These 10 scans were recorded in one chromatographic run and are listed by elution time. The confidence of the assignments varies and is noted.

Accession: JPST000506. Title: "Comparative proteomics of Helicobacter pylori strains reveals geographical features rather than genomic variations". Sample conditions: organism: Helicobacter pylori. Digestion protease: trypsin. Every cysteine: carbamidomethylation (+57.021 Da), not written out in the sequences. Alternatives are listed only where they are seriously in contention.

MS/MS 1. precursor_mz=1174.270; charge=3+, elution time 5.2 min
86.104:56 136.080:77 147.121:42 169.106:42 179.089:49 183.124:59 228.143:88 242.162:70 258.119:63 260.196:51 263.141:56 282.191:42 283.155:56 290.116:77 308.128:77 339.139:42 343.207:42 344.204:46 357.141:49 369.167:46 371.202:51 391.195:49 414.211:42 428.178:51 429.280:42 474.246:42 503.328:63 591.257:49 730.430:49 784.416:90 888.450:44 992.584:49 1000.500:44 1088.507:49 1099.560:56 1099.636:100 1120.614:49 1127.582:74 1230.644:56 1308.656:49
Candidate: IQEVTGRPFVMANNLIEATQSTGAYVQVSGVLK - tentative, 60%
Fragment matches:
  260.20 y2
  503.33 y5
  992.58 y9
  1120.61 y11
  784.42 b7

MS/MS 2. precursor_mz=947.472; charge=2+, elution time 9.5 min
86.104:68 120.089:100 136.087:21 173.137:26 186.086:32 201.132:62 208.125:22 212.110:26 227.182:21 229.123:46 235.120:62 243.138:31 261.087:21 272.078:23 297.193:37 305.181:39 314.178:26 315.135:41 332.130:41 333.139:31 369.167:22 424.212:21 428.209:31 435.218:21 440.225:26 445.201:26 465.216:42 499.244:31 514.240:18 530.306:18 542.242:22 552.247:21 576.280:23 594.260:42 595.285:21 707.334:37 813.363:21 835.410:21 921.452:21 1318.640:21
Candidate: LDFSIANAEIIIECTGK - good, 90%
Theoretical neutral mass: 1892.9554 Da | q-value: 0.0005 | Organism: Helicobacter pylori | Residues the ladder does not order: L1-I11, T15-K17
Fragment matches:
  305.18 y3
  465.22 y4
  594.26 y5
  707.33 y6
  445.20 b4-18

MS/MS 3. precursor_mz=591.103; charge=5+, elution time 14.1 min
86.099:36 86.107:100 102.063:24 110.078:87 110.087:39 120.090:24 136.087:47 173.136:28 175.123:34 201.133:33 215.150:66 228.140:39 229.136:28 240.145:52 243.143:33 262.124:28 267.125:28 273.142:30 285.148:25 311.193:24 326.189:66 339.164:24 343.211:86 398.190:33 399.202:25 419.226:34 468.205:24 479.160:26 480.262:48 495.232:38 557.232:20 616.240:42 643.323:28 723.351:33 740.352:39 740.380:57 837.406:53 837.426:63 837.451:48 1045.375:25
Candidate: LEIGSLVEDDFHNFSALNLPPYHPAR - tentative, 55%
Fragment matches:
  343.21 y3
  480.26 y4
  643.32 y5
  740.38 y6
  837.43 y7
  419.23 y7^2+
  723.35 y6-17
  495.23 internal PPYH

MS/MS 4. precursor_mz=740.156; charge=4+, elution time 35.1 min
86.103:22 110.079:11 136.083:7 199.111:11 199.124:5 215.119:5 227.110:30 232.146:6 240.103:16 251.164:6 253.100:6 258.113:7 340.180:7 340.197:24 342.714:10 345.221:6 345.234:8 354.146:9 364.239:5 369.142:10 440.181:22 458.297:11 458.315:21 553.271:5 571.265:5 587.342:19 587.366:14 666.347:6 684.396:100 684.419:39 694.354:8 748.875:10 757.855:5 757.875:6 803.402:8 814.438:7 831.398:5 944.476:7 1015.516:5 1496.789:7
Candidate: EQEAILHLVQTHDLVTYGLIPELIGR - good, 90%
Theoretical neutral mass: 2956.6022 Da | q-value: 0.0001 | Organism: Helicobacter pylori | Residues the ladder does not order: E1-I5, L6-D13, L14-I20, I24-R26
Fragment matches:
  345.22 y3
  458.30 y4
  587.34 y5
  684.40 y6
  571.27 b5
  757.88 b13^2+
  369.14 b3-18
  440.18 b4-18
  666.35 b6-18
  803.40 b7-18
  748.88 b13-18^2+
  1015.52 b18-18^2+
  340.18 internal IPE

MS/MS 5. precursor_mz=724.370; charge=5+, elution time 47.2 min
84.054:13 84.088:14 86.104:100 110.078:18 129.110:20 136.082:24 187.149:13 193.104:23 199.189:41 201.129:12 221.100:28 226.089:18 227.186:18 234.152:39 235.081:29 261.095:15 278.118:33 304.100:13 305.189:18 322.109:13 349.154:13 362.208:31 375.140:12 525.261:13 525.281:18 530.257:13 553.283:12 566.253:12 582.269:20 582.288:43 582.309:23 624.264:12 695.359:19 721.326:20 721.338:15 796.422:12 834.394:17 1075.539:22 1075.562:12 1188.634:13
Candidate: IISM[Oxidation]SPPSSGGTHLIQILNVMENADLSTLGYGASK - tentative, 50%; else IISMSPPSSGGTHLIQILNVM[Oxidation]ENADLSTLGYGASK - speculative, 10%
Fragment matches (best match):
  362.21 y4
  525.26 y5
  582.29 y6
  695.36 y7
  796.42 y8
  530.26 b5-18

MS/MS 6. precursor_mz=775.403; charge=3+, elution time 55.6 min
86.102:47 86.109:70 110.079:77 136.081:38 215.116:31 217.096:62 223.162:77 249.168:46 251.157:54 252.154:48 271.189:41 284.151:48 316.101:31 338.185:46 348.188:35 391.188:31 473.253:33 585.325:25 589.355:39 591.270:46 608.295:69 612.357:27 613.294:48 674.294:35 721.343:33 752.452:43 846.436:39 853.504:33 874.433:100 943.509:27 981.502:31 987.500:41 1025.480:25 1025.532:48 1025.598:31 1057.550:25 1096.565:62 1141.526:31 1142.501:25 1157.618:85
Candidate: EPILISVTTNTGFELAAQTYR - tentative, 60%
Fragment matches:
  338.19 y2
  284.15 y4^2+
  752.45 b7
  853.50 b8

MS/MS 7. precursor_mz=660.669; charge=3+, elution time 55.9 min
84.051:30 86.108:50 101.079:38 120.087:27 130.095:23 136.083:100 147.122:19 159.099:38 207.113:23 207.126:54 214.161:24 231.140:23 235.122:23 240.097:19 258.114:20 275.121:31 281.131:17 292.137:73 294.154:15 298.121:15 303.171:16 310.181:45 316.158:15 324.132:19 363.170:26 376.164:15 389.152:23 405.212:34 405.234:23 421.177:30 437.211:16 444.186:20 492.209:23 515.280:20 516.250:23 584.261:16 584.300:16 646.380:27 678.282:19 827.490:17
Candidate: AYQEWYAQIYQILYK - good, 90%
Theoretical neutral mass: 1978.9829 Da | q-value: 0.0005 | Residues the ladder does not order: A1-Q3, Y6-L13, Y14-K15
Fragment matches:
  310.18 y2
  363.17 b3
  492.21 b4
  678.28 b5
  207.11 a2

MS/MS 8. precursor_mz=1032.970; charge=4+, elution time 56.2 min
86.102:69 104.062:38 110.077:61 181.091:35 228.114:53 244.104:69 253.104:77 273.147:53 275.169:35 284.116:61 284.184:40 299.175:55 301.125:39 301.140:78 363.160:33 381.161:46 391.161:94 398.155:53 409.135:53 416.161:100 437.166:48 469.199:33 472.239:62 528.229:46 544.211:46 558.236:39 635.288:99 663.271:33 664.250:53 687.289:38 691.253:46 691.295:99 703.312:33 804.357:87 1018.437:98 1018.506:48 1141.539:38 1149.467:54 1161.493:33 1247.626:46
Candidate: YHDQFIVDM[Oxidation]IQGGAGTSTNMNMNEVIANLALEYMGHK - tentative, 40%; else YHDQFIVDMIQGGAGTSTNMNM[Oxidation]NEVIANLALEYMGHK - speculative, 10%; else YHDQFIVDMIQGGAGTSTNM[Oxidation]NMNEVIANLALEYMGHK - speculative, 10%
Fragment matches (best match):
  472.24 y4
  635.29 y5
  301.13 b2
  416.16 b3
  544.21 b4
  691.30 b5
  804.36 b6
  1018.44 b8
  391.16 internal DQF

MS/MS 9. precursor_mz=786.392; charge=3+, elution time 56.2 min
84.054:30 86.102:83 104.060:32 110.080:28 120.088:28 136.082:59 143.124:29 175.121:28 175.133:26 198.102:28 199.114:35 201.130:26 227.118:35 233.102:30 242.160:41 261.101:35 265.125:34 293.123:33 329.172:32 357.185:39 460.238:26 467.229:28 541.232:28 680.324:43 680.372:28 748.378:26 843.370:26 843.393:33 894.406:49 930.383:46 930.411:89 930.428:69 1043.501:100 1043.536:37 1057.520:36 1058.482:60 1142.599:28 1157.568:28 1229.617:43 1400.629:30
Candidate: EMLQGLASGIQSVISYGYEGVR - good, 90%
Theoretical neutral mass: 2356.1733 Da | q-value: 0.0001 | Organism: Helicobacter pylori | Residues the ladder does not order: E1-Q11, G17-V21
Fragment matches:
  175.12 y1
  680.32 y6
  843.39 y7
  930.43 y8
  1043.50 y9
  1142.60 y10
  1229.62 y11

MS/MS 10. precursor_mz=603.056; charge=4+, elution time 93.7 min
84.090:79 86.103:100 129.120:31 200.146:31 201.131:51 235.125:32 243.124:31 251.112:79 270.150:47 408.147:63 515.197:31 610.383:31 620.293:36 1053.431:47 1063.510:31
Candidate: DYEIVLQVGDTLHDFDALFAK - speculative, 30%; else DYEIVLQVGDTLHDFDAIFAK - speculative, 30%
Fragment matches (best match):
  1063.51 y9
  408.15 b3
  620.29 b5